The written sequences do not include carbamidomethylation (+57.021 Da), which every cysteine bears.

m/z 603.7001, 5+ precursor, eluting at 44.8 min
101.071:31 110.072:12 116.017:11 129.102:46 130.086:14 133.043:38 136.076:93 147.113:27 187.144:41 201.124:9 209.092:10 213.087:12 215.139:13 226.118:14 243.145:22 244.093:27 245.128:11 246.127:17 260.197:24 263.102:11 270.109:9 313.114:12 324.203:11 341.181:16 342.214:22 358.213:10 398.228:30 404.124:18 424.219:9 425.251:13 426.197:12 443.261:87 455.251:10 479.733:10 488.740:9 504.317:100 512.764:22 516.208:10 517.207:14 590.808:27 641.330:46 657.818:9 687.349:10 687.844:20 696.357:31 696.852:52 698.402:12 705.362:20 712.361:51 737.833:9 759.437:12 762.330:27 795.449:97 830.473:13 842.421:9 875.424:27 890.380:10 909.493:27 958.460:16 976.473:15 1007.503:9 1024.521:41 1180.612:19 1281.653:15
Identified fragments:
mz,ion
147.113,y1+ +K
260.197,y2+ +I
504.317,y4+ +PF
698.402,y6+ +GH
795.449,y7+ +P
398.228,y7++
909.493,y8+ +N
455.251,y8++
1024.521,y9+ +D
512.764,y9++
1180.612,y11+ +GV
590.808,y11++
1281.653,y12+ +T
641.330,y12++
705.362,y13++ +Q
243.145,b2+ +NK
342.214,b3+ +V
443.261,b4+ +T
712.361,b7+ +PN[Deamidated]G
875.424,b8+ +Y
976.473,b9+ +T
488.740,b9++
129.102,y1-H2O+
130.086,y1-NH3+
696.357,y13-H2O++
696.852,y13-NH3++
226.118,b2-NH3+
324.203,b3-H2O+
425.251,b4-H2O+
958.460,b9-H2O+
479.733,b9-H2O++
657.818,b12-H2O++
737.833,b13-H2O++
187.144,internal-TL-CO
201.124,internal-VT
213.087,internal-PN[Deamidated]
215.139,internal-TL
244.093,internal-DQ
245.128,internal-PF
270.109,internal-PN[Deamidated]G
358.213,internal-PFI
404.124,internal-DQC
426.197,internal-VDNP
517.207,internal-LDQC
101.071,immonium Q
110.072,immonium H
133.043,immonium C(cam)
136.076,immonium Y
Possible identities:
* NKVTPN[Deamidated]GYTLDQCIQTGVDNPGHPFIK [probable, 95%]
Calculated monoisotopic mass: 3013.4604 Da; Precursor mass error: +1.2 ppm; Matched intensity: 86%; Backbone bonds with an ion: 16 of 26; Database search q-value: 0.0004; Species: Homo sapiens; Measured neutral mass: 3013.464 Da; Residues whose order the peaks leave open: N1-K2, P5-G7, L10-I14, G17-V18, G22-H23, P24-F25

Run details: Organism(s): Homo sapiens. Sample details: material: right atrium biopsy; clinical group: mitral valve regurgitation; fraction: 7. Proteins were subjected to digestion with trypsin. Instrument: Q Exactive, HCD.